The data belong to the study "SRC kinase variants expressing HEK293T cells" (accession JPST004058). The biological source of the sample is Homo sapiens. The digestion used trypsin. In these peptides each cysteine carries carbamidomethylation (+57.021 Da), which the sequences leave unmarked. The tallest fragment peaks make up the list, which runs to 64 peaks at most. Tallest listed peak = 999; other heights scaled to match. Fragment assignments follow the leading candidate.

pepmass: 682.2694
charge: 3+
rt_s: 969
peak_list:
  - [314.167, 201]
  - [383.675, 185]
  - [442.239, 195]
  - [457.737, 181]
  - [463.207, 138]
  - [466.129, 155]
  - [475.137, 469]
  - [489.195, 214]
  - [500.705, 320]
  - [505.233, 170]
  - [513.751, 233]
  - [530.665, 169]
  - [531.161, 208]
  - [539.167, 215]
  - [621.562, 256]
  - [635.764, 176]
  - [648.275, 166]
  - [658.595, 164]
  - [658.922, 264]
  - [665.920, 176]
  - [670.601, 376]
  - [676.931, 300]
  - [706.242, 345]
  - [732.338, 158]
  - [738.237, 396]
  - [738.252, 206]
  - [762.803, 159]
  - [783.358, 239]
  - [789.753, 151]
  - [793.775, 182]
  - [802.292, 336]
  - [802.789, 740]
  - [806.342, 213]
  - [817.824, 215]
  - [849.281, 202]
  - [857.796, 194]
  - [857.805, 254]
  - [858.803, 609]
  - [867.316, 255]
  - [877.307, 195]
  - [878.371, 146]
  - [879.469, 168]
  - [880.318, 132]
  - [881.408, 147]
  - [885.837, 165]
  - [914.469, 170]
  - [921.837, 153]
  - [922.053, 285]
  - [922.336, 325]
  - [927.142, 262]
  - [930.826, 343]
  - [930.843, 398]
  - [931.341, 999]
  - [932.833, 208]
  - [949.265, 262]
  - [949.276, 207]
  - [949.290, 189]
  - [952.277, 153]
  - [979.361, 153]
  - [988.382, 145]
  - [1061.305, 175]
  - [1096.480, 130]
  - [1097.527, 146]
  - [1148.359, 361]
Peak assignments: y5^2 = 475.14 | y13^2 = 930.84 | y10^2 = 738.24 | y7 = 1148.36 | y4 = 706.24 | y11^2 = 802.29 | y13-H2O^2+i = 922.34 | y5 = 949.27 | y12-NH3^2 = 857.81 | y6^2 = 539.17 | b3 = 314.17 | y11-NH3^2 = 793.78 | y13-H2O^2 = 921.84 | y3 = 463.21
ID: ALEQKPDDAQY(ph)Y(ph)CQR
Estimated confidence: high
Precursor mass error: +3.2 ppm
Bonds covered: 9 of 14
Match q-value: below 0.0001
Protein: Protein SGT1 homolog (SUGT1, Q9Y2Z0)
Position in protein: 37-51
Measured neutral mass: 2043.786 Da
Residues whose order the peaks leave open: A1-L2, P6-D8, C13-R15